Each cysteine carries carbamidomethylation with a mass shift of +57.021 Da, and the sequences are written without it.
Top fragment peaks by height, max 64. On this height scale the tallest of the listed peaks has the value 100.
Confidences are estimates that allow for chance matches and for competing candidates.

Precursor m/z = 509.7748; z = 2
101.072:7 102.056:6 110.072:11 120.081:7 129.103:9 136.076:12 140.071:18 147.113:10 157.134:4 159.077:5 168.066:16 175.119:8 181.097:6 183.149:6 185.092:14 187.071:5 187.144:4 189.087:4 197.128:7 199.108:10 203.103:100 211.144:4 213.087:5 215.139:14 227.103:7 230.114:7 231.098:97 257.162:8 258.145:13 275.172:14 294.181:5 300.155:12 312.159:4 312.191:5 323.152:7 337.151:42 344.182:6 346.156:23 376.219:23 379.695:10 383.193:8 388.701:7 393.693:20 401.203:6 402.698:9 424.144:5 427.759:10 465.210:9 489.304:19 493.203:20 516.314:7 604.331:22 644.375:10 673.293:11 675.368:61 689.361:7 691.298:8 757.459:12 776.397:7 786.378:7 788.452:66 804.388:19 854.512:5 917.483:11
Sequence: TEIADLTQK (prob. 0.99)
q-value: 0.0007 | Protein: Troponin I, cardiac muscle (TNNI3, P19429) | Taxon: Homo sapiens | Observed mass: 1017.535 Da | Termini: one end was not made by the enzyme
Ions assigned: y1 +K (147.113), y2 +Q (275.172), y3 +T (376.219), y4 +L (489.304), y5 +D (604.331), y6 +A (675.368), y7 +I (788.452), b2 +TE (231.098), b3 +I (344.182), y1-H2O (129.103), y2-H2O (257.162), y2-NH3 (258.145), b2-H2O (213.087), a2 (203.103), int. AD-CO (159.077), int. AD (187.071), int. LT-CO (187.144), int. LT-H2O (197.128), int. LT (215.139), int. TQ (230.114), int. IAD (300.155), int. ADLT (401.203), immonium Q (101.072), immonium E (102.056)

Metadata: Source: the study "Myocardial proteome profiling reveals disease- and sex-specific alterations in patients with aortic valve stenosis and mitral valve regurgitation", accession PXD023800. Sample species: Homo sapiens. Left ventricular myocardial biopsies from patients with aortic valve stenosis, mitral valve regurgitation and healthy donor hearts were profiled by label-free proteomics to find disease- and sex-specific protein changes. Individual samples were measured on an Orbitrap Fusion, and a pooled reference peptide mix from all groups was measured on a Q Exactive HF-X. Sample conditions: run type: pooled QC; method: Q Exactive HF-X, label-free data-dependent acquisition, unfractionated. Peptides were generated by digestion with trypsin. Tandem mass spectra were obtained by HCD.